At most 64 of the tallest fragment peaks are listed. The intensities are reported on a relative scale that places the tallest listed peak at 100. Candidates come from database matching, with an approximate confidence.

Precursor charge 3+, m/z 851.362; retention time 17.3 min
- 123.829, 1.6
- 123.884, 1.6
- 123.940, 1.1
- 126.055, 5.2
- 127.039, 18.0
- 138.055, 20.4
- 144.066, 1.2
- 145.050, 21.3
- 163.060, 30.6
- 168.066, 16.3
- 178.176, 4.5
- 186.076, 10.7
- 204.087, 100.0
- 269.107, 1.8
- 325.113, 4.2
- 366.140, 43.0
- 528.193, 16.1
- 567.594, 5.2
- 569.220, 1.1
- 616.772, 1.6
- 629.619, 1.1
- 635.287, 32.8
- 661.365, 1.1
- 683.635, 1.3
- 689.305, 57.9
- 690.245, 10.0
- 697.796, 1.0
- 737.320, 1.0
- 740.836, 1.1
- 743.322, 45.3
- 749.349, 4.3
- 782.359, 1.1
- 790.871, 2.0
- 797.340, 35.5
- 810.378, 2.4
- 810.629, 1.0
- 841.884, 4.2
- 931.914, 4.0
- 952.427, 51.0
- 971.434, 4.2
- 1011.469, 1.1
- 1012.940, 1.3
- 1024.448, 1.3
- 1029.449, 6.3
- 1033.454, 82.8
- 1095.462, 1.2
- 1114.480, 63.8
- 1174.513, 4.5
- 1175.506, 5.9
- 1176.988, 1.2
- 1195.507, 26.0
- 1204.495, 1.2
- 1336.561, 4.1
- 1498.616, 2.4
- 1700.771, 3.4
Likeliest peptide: no confident match

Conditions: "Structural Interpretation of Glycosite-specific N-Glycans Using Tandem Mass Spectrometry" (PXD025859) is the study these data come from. Conditions of this sample: organism: Mus musculus; material: brain; treatment: untreated; extract: MAX glycopeptide enrichment. The sample was digested using trypsin. Acquisition details: instrument Orbitrap Fusion Lumos, fragmentation HCD.